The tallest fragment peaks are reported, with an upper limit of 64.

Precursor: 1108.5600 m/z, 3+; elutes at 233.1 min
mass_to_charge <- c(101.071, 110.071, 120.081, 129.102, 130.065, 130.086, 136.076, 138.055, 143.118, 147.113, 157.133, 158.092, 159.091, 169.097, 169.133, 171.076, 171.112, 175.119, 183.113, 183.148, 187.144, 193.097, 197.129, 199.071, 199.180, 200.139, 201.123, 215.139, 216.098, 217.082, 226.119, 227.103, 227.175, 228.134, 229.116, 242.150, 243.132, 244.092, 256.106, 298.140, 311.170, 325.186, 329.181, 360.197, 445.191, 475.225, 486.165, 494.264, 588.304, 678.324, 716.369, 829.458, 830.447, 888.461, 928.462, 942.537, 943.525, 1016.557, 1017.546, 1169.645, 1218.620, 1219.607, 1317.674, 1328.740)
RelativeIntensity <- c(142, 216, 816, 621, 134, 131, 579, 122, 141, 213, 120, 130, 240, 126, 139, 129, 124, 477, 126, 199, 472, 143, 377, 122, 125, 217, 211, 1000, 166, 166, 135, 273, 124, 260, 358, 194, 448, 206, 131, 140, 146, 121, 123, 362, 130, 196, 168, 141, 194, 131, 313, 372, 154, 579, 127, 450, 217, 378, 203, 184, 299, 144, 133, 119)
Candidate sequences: {"EIIDTNGAGDAFVGGFLSQLVSDKPLTEC[Carbamidomethyl]IR as its M+1 isotope": "55%"}
Peak assignments:
| m/z | ion |
|---|---|
| 101.071 | imm(Q) |
| 120.081 | imm(F) |
| 158.092 | y1-17 |
| 175.119 | y1 |
| 215.139 | a2 |
| 243.132 | b2 |
| 244.092 | AGD internal |
| 311.170 | LSQ-18 internal |
| 329.181 | LSQ internal |
| 678.324 | y5 |
| 888.461 | y7 |
| 1016.557 | y8 |
| 1218.620 | y10 |
| 1317.674 | y11 |

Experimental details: The sample comes from Homo sapiens. Experimental condition: strain: HUVEC (primary human umbilical vein endothelial cells); material: endothelial cells; treatment: interleukin 1-beta; extract: cytoplasmic fraction; method: Q Exactive, data-dependent acquisition, label-free. Peptides were generated by digestion with trypsin. Tandem mass spectra were obtained by HCD.